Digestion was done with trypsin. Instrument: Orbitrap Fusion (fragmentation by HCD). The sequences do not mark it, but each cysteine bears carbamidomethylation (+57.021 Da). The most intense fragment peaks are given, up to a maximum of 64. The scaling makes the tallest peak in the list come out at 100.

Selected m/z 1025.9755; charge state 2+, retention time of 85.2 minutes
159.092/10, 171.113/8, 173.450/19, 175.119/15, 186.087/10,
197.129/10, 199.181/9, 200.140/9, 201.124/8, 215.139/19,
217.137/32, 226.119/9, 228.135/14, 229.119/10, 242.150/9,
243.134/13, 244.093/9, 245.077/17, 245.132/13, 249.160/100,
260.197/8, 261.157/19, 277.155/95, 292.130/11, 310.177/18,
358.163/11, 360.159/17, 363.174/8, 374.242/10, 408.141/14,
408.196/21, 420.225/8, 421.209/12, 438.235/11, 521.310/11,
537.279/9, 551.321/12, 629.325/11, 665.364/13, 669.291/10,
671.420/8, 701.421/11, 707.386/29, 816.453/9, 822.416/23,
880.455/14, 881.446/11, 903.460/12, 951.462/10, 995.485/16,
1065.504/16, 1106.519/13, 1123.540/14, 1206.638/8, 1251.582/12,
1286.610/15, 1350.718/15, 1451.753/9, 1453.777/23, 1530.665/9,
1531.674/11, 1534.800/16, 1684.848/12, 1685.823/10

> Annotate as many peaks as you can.
| m/z | ion |
|---|---|
| 249.160 | a2 |
| 277.155 | b2 |
| 310.177 | y2 |
| 358.163 | IDE internal |
| 360.159 | MID internal |
| 408.141 | DEY internal |
| 408.196 | b3 |
| 420.225 | y3-H2O |
| 421.209 | y3-NH3 |
| 438.235 | y3 |
| 551.321 | y4 |
| 665.364 | y5 |
| 880.455 | y7 |
| 995.485 | y8 |
| 1106.519 | y9-NH3 |
| 1123.540 | y9 |
| 1286.610 | y10 |
| 1530.665 | y12 |
| 1531.674 | y12 isotope |

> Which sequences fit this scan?
YIMIDEYQDTNNLQYK
Confidence: 0.99